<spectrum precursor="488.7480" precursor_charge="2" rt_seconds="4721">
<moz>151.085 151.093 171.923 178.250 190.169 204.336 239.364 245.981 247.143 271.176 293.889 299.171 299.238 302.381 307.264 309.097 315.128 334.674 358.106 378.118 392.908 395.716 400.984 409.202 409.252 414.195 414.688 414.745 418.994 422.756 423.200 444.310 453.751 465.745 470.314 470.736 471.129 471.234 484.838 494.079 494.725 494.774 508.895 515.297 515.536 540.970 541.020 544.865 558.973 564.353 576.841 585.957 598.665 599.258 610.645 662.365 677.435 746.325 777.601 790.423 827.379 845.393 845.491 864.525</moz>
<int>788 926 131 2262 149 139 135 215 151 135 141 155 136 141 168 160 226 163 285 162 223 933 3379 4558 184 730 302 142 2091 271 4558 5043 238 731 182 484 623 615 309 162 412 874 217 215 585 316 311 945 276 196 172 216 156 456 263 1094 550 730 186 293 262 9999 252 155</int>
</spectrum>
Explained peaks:
ion	m/z
y4	515.297
y5 +F	662.365
y6 +Q	790.423
y6^2	395.716
b3 +DAQ	315.128
b5 +FH	599.258
b6 +F	746.325
b7 +V	845.393
b7^2	423.200
b7-H2O	827.379
b7-H2O^2	414.195
b7-NH3^2	414.688
Shortlist: {"DAQFHFVL": 0.99}
Calculated mass: 975.4814 Da
Precursor mass error: +0.0 ppm
Share of listed intensity explained: 38%
Backbone bonds with an ion: 6 of 7
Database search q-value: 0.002
Source protein: RNA polymerase-associated protein CTR9 homolog (CTR9, Q6PD62)
Protein positions: 149-156

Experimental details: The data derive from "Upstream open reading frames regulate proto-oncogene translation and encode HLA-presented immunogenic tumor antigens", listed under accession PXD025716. Origin (species): Homo sapiens. Sample conditions: material: CD34-enriched hematopoietic progenitor cells from mobilized blood; clinical group: benign (no hematological malignancy); extract: HLA class I peptides (W6/32 immunoaffinity); method: nano-LC-MS/MS, Orbitrap Fusion Lumos, CID, positive. The spectra come from peptides that were not subjected to protease digestion. Precursor fragmentation: CID.